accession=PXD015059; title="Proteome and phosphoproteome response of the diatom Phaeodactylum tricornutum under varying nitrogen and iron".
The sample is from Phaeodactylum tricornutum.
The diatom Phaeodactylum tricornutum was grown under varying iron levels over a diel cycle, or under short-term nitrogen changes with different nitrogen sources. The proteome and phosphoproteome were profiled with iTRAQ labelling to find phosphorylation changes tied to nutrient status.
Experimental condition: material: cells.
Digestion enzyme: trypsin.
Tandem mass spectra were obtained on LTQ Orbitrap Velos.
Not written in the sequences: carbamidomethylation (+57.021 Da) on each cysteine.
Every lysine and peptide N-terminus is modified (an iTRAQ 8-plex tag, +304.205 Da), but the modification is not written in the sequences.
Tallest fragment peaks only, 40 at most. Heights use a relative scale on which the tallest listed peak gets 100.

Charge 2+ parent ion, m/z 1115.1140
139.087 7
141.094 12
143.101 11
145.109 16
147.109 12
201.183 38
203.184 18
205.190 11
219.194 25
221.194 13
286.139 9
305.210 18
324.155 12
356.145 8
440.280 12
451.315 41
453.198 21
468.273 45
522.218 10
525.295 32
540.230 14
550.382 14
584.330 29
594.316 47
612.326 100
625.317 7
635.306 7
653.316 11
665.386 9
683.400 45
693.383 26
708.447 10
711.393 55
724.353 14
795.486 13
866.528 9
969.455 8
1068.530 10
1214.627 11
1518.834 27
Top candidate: YGSVPPEESLASSAVK
Reliability: 99%
Could also be: nothing close
Calculated mass: 2228.2150 Da
Intensity explained: 69%
Backbone bonds with an ion: 9 of 15
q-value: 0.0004
Order not shown by the fragments: P5-L10, S13-A14
Labelled peaks:
305.21,tag ion
324.16,PPE internal
356.15,PEE internal
440.28,a1
451.32,y1
453.20,PPEE internal
468.27,b1
525.30,b2
540.23,PPEES internal
550.38,y2
584.33,a3
594.32,b3-H2O
612.33,b3
683.40,a4
693.38,b4-H2O
708.45,y4
711.39,b4
795.49,y5
866.53,y6
1518.83,y12